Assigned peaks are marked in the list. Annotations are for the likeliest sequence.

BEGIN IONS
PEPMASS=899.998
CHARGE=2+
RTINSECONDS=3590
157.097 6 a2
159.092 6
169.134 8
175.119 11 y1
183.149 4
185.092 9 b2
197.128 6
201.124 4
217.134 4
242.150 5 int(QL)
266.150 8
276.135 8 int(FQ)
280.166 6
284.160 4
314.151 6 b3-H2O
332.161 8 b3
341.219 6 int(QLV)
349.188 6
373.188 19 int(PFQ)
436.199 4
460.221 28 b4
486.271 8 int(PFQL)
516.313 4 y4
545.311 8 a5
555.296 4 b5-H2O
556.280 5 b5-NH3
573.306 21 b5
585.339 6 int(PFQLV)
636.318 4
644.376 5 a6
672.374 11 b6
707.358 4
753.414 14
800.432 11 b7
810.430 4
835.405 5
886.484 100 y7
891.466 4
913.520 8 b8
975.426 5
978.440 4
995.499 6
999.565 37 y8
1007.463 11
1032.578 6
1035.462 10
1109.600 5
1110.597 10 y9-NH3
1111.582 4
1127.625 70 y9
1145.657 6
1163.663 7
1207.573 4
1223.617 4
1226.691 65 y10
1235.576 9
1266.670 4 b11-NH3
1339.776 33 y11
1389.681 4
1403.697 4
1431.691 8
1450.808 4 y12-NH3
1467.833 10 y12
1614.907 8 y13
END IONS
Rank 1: SPFQLVQIPC(+71.04)VIVER [leaning, 70%]
Measured neutral mass: 1797.981 Da

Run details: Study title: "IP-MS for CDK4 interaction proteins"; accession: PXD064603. Organism: Homo sapiens. Flag immunoprecipitation-mass spectrometry was used to find proteins that interact with CDK4, seeking deubiquitinases that control CDK4 stability. HEK-293T cells were transfected with Flag-tagged CDK4 or an empty Flag vector and the anti-Flag pull-downs were compared. Sample conditions: strain: HEK-293T; material: cells; genotype: Flag empty vector; treatment: anti-Flag immunoprecipitation; time: 48 h after transfection; extract: Flag M2-agarose pull-down, SDS-PAGE. The peptides result from digestion with trypsin. Instrument: Orbitrap Fusion Lumos; fragmentation: HCD.